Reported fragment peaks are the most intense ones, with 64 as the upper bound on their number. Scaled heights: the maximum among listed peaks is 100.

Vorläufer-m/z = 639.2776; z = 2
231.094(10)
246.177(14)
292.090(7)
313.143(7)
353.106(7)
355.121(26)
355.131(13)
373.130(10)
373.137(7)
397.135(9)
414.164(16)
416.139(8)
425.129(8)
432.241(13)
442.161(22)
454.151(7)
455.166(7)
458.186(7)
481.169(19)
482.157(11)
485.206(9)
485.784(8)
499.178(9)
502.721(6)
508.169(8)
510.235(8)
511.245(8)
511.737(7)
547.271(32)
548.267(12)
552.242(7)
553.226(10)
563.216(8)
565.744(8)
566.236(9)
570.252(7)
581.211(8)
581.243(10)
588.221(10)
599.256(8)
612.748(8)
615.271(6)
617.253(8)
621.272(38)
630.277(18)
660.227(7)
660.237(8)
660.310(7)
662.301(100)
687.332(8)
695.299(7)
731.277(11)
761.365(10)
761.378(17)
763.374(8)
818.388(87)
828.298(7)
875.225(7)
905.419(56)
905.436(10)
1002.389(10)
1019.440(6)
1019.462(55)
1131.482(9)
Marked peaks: y(4) = 432.241, y(5) = 547.271, y(6) = 662.301, y(7) = 761.365, y(8) = 818.388, y(9) = 905.419, y(10) = 1019.462, y(10) 2+ = 510.235, b(3) = 373.137, b(7) = 731.277, y(11)-NH3 = 1131.482, y(11)-H2O 2+ = 565.744, y(11)-NH3 2+ = 566.236, b(3)-H2O = 355.121, b(5)-H2O = 499.178, b(8)-H2O = 828.298, a(2) = 231.094, p-H2O 2+ = 630.277
Leading candidate: EENSGVDDADVK (high, 99%)
Formula: C50H80N14O25
Calculated mass: 1276.5419 Da
Error: -1.0 ppm
Cleavages seen: 7 of 11
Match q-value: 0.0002
Protein: Chromosome partition protein Smc (NEF87_002546, A0ABY6HUL0)
Location: 71-82
Organism: Candidatus Lokiarchaeum
Measured neutral mass: 1276.541 Da
Stretches of unproven order: A9-K12

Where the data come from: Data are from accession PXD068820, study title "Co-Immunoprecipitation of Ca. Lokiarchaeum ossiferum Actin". In terms of species, the sample is from Candidatus Lokiarchaeum ossiferum. Conditions of this sample: material: formaldehyde-crosslinked cell lysate; treatment: anti-Lokiactin antibody pull-down; extract: immunoprecipitation, on-bead digest. Digested with trypsin. Spectrometer: timsTOF HT.